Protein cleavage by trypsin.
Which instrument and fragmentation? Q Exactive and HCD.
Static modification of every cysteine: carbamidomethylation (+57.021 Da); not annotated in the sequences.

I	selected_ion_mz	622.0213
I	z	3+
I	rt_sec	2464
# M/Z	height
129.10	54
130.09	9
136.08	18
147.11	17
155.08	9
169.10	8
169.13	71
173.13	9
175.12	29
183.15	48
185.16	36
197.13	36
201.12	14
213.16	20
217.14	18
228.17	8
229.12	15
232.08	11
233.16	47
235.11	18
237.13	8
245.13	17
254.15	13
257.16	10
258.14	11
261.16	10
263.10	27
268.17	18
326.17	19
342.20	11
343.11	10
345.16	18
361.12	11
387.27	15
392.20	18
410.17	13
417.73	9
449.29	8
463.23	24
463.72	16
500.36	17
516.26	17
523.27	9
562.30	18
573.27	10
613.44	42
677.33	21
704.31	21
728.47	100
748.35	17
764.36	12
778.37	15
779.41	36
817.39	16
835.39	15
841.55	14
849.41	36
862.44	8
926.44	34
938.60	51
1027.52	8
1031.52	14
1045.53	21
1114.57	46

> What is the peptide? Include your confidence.
LVVHSENM[Oxidation]PIDLLLVR
Estimated confidence: probable, 90%
Alternative assignments: nothing close

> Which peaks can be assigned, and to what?
728.47 y(6)+, 938.60 y(8)+, 613.44 y(5)+, 779.41 b(7)+, 185.16 a(2)+, 926.44 b(8)+, 175.12 y(1)+, 213.16 b(2)+, 326.17 int(PID), 500.36 y(4)+, 463.72 b(8)++, 387.27 y(3)+, 841.55 y(7)+, 342.20 int(IDL), 257.16 y(2)-NH3+, 862.44 b(8)-CH4SO+, 449.29 b(4)+

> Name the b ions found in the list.
b2, b4, b7 and b8.